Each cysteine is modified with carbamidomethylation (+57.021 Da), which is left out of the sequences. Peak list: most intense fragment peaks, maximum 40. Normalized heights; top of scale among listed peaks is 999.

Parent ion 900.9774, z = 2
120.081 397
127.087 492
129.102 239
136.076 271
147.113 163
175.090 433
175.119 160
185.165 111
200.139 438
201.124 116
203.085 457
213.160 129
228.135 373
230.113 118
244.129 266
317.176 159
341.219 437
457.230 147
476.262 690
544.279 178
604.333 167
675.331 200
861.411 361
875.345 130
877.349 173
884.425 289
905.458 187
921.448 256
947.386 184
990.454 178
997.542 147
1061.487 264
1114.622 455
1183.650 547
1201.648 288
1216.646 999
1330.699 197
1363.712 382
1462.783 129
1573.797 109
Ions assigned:
147.113  y1
1114.622  y10
1201.648  y11
1330.699  y12
1573.797  y15
228.135  b2
129.102  y1-H2O
1183.650  y11-H2O
200.139  a2
244.129  internal-SGV
Leading candidate: NISGVESPMIDIEGLVK (prob. 90%)
Monoisotopic mass: 1799.9339 Da
Matched intensity: 27%
Cleavages seen: 5 of 16
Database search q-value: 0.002

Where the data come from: The proteins underwent trypsin digestion. The instrument used was Orbitrap Exploris 480.